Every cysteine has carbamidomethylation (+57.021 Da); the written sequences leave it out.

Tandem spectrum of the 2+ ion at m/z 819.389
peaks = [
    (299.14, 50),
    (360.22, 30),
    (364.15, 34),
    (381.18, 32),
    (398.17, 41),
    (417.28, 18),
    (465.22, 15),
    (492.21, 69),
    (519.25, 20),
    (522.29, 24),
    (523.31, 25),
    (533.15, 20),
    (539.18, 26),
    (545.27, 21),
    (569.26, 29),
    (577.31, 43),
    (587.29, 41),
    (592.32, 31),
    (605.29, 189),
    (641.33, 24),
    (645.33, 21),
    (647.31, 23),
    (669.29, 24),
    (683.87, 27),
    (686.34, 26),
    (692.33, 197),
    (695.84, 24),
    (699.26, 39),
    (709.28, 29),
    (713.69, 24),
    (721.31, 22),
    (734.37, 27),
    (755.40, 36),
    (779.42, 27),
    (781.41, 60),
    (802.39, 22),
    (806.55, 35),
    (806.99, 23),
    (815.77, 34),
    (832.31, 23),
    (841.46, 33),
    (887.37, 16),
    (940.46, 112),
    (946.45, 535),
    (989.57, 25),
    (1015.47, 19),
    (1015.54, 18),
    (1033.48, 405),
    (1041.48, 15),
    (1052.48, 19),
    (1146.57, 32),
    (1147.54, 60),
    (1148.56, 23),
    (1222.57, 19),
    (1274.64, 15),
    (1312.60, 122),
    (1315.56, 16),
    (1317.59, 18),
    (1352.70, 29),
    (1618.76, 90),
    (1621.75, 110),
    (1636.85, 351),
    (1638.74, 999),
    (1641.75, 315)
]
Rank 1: TFDQLSPDESK[+86.0368]ER [tentative]
What each peak is: [(364.15, "b(3)"), (465.22, "y(7)-NH3^2"), (492.21, "b(4)"), (587.29, "b(5)-H2O"), (605.29, "b(5)"), (692.33, "b(6)"), (734.37, "y(5)"), (887.37, "b(8)-NH3"), (946.45, "y(7)"), (1015.47, "y(8)-H2O"), (1033.48, "y(8)"), (1146.57, "y(9)"), (1274.64, "y(10)"), (1317.59, "b(11)-NH3")]

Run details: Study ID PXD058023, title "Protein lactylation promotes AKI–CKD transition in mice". Organism of origin: Mus musculus. Conditions of this sample: material: kidney. Proteins were subjected to digestion with trypsin. Instrument used: timsTOF Pro. The software merged each recognised isotope cluster into one peak at charge 1.